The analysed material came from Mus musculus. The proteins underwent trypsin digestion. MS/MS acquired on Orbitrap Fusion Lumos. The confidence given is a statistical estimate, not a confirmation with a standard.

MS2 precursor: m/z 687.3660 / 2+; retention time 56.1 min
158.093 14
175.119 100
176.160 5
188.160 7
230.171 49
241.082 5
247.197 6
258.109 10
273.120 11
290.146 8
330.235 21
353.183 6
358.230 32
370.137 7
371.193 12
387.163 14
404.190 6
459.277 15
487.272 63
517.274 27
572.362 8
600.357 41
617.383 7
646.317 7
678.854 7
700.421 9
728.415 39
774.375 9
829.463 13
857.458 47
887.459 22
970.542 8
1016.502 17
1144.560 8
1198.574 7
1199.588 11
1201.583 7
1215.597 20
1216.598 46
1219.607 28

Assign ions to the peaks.
175.119 [y1]; 290.146 [y2]; 404.190 [y3]; 517.274 [y4]; 646.317 [y5]; 774.375 [y6]; 887.459 [y7]; 1016.502 [y8]; 358.230 [b1]; 487.272 [b2]; 600.357 [b3]; 728.415 [b4]; 857.458 [b5]; 970.542 [b6]; 158.093 [y1-NH3]; 273.120 [y2-NH3]; 387.163 [y3-NH3]; 330.235 [a1]; 459.277 [a2]; 572.362 [a3]; 700.421 [a4]; 829.463 [a5]; 678.854 [precursor-NH3^2]; 258.109 [QE internal]; 353.183 [ELQ-H2O internal]; 371.193 [ELQ internal]; 230.171 [cleaved tag]

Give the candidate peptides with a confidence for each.
#1 [TMT6plex]-QELQELNDR 99%

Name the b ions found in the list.
b1, b2, b3, b4, b5 and b6.

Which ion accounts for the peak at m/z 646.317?
The m/z 646.317 peak is y5, meaning the last 5 residues (ELNDR), charge 1+.

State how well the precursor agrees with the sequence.
theoretical_mz=687.3648; error=+1.8 ppm.

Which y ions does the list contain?
y1, y2, y3, y4, y5, y6, y7 and y8.